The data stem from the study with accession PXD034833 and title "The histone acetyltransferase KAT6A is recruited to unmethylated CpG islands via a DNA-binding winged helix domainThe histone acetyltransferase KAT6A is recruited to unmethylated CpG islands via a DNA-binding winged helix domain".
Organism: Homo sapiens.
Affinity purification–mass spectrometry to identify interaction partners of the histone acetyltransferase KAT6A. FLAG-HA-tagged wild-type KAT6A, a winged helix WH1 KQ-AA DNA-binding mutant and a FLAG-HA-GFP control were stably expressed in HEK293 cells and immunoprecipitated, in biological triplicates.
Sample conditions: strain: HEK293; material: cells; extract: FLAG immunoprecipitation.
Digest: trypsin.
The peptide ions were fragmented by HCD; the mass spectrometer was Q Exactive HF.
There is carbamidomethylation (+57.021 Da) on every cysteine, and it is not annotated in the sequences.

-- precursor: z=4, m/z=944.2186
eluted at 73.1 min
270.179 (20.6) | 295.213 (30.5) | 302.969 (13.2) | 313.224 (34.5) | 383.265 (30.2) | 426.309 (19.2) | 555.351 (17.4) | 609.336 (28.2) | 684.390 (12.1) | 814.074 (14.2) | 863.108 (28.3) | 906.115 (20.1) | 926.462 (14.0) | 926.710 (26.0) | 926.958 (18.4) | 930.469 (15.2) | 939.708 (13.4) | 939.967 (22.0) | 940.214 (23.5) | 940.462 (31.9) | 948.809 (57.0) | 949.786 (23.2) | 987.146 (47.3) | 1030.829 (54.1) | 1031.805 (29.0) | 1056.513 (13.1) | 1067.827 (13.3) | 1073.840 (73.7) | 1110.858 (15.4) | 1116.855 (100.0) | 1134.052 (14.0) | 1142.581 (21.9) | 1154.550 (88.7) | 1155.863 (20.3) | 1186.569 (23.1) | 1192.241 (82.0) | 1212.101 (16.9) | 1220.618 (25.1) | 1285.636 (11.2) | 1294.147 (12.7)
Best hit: AKLLEEMDQEFGVSTLVEEEFGQRRQDLYSAR
Probability: 90%
Calculated monoisotopic mass: 3772.8367 Da; Share of listed intensity explained: 83%; From protein: U4/U6.U5 tri-snRNP-associated protein 1 (SART1, O43290); Position in protein: 221-252; Organism: Homo sapiens
What each peak is: y5 at 609.336, y19 2+ at 1142.581, y21 2+ at 1220.618, y21 3+ at 814.074, y22 2+ at 1294.147, y22 3+ at 863.108, y23 3+ at 906.115, y24 3+ at 948.809, y25 3+ at 987.146, y26 3+ at 1030.829, y27 3+ at 1073.840, y28 3+ at 1116.855, y29 3+ at 1154.550, y30 3+ at 1192.241, y31 4+ at 926.462, b3 at 313.224, b4 at 426.309, b5 at 555.351, b6 at 684.390, b8 at 930.469, y19-NH3 2+ at 1134.052, y21-NH3 2+ at 1212.101, y22-NH3 2+ at 1285.636, b3-H2O at 295.213, prec-H2O 4+ at 939.708, prec-NH3 4+ at 939.967, y31 4+ iso1 at 926.710, y31 4+ iso2 at 926.958, prec-NH3 4+ iso1 at 940.214, prec-NH3 4+ iso2 at 940.462